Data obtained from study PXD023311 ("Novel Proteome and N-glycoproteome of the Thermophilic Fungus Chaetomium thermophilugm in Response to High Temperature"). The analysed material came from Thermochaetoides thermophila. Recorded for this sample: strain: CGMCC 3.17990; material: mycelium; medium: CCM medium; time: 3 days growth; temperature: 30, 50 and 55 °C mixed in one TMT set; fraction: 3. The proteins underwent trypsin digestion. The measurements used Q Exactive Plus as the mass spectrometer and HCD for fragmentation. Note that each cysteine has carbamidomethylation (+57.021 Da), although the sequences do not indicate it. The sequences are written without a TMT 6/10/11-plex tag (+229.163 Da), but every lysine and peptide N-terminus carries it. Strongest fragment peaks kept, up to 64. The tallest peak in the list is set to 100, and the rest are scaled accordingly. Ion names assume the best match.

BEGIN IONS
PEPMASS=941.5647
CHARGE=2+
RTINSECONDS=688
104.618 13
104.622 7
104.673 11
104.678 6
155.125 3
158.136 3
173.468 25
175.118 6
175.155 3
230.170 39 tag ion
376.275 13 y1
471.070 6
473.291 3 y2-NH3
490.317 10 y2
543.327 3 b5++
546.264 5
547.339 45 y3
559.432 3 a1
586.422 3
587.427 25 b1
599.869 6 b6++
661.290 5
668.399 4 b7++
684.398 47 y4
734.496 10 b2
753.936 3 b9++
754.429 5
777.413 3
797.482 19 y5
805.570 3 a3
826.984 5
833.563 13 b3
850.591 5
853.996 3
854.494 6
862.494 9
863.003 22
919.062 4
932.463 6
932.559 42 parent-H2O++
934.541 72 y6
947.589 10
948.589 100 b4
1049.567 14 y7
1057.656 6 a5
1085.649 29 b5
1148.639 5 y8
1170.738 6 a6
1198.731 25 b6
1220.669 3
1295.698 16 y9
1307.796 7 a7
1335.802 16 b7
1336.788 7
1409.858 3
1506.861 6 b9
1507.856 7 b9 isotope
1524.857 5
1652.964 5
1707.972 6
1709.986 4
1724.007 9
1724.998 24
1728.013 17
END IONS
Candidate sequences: {"KFVDHLHGNK": 0.99}
Modifications: only the fixed ones
Chemical formula: C78[13C]12H143N20[15N]3O20
Theoretical neutral mass: 1881.1193 Da
Precursor mass error: -2.4 ppm
Matched intensity: 70%